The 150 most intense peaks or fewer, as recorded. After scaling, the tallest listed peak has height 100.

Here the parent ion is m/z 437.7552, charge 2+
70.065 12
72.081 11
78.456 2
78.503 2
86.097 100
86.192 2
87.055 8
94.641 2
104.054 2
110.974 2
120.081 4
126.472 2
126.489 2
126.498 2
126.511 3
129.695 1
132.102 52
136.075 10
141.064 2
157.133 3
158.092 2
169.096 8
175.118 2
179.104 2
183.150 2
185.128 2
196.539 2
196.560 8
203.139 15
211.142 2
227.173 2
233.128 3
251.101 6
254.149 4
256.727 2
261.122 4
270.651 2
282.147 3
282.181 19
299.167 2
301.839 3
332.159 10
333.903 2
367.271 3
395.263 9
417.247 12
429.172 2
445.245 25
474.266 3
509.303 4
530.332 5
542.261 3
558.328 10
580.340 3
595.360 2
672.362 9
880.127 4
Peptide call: YPALLNAL
Chance of being right: 99%
Modified residues: none | Formula: C42H67N9O11 | Precursor error: -0.2 ppm | Cleavages seen: 6 of 7 | Source protein: U-box domain-containing protein (SMACR_04077, A0A8S8ZK50) | Protein positions: 330-337 | Neutral mass: 873.496 Da | Peptide ends: one end was not made by the enzyme | Order not fixed by the main ion series: Y1-P2
Interpreted peaks: immonium P = 70.065, immonium L/I = 86.097, immonium N = 87.055, y(1) = 132.102, immonium Y = 136.075, int PA = 169.096, y(2)-H2O = 185.128, y(2) = 203.139, int LL = 227.173, a(2) = 233.128, b(2) = 261.122, int PAL = 282.181, b(3) = 332.159, int PALL = 395.263, a(4) = 417.247, b(4) = 445.245, int PALLN = 509.303, a(5) = 530.332, b(5) = 558.328

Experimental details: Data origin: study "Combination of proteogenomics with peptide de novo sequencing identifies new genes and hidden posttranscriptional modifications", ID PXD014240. Organism: Sordaria macrospora. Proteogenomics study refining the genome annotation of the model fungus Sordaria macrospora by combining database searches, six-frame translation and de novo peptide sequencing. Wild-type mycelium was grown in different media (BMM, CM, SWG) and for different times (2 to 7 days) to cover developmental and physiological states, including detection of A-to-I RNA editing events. The sample: strain: R19027 (wild type); genotype: wild type; genome: PRJNA391581; material: mycelium; time: 7 days; medium: BMM liquid medium; method: trypsin digestion, pH 8. Cleaved with trypsin.